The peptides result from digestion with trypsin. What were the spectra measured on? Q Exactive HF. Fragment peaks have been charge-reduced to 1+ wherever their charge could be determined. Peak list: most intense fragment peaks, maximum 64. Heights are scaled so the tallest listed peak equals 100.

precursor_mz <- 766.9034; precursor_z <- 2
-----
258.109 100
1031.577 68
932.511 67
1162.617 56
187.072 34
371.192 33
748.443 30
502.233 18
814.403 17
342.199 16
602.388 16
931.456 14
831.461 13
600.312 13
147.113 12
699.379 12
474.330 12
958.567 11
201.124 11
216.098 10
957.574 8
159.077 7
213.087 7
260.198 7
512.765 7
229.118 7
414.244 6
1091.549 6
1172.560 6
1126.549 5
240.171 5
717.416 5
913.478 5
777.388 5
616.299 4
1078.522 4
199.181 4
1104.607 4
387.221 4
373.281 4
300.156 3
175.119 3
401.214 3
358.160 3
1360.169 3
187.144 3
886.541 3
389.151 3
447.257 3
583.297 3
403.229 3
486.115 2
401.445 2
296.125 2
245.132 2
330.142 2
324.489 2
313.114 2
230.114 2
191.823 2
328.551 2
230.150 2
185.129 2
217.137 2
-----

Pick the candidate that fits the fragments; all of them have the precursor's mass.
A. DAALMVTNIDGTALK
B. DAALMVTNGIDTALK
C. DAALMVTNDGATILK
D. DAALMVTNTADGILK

DAALMVTNDGATILK, labeled C. Matched b and y ions: 11 for A, 11 for B, 14 for C and 12 for D.

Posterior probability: 0.99
Identified fragments: y1 147.113, y2 260.198, y3 373.281, y4 474.330, y6 602.388, y7 717.416, y8 831.461, y9 932.511, y10 1031.577, y11 1162.617, b2 187.072, b3 258.109, b4 371.192, b5 502.233, b6-H2O 583.297, a2 159.077, a3 230.114, internal AL 185.129, internal VT 201.124, internal TN 216.098, internal LM-CO 217.137, internal LM 245.132